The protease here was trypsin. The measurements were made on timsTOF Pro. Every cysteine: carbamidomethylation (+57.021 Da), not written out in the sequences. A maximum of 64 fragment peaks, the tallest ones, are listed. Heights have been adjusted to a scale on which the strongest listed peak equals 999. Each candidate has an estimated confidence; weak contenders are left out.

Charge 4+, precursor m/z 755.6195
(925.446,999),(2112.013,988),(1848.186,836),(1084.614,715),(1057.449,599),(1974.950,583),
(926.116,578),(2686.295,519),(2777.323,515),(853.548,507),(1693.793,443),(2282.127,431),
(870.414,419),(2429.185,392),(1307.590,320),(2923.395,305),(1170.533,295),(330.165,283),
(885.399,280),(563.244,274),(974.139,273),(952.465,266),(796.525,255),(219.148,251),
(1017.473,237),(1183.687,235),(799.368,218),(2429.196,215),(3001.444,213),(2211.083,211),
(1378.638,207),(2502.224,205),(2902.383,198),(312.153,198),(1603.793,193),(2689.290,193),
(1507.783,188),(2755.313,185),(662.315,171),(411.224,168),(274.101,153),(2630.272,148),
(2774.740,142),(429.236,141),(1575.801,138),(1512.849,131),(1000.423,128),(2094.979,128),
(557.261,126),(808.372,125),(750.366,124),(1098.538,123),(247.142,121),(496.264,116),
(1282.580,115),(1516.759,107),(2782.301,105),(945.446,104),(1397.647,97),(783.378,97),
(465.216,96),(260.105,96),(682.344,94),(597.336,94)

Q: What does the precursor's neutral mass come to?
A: In daltons, 3018.449, from (m/z − 1.00728) × 4.

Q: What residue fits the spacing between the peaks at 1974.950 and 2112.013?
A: Spacing 137.063 -> histidine (H), residue mass 137.059.

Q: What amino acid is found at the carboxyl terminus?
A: Arginine, i.e. R.

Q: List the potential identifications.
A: VFSGEAFAVHAPLPFAAHLGDEGAANHMR
Probability: 0.99
Alternatives: -

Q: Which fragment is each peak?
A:
2112.013  y20
1057.449  y10
1974.950  y19
2686.295  y26
1693.793  y16
2282.127  y22
1307.590  y12
1170.533  y11
885.399  y8
974.139  y28+++
952.465  y18++
219.148  a2
2429.196  y23
2211.083  y21
1378.638  y13
2902.383  y28-H2O
2755.313  y27-H2O
274.101  int SGE
1000.423  y9
2094.979  y20-NH3
557.261  y4
1098.538  b11-H2O
247.142  b2
597.336  int PLPFAA

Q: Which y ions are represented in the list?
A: y4, y8, y9, y10, y11, y12, y13, y16, y18, y19, y20, y21, y22, y23, y26 and y28.

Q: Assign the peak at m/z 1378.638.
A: The peak at m/z 1378.638 is assigned to y13, which represents the last 13 residues (AHLGDEGAANHMR), charge 1+.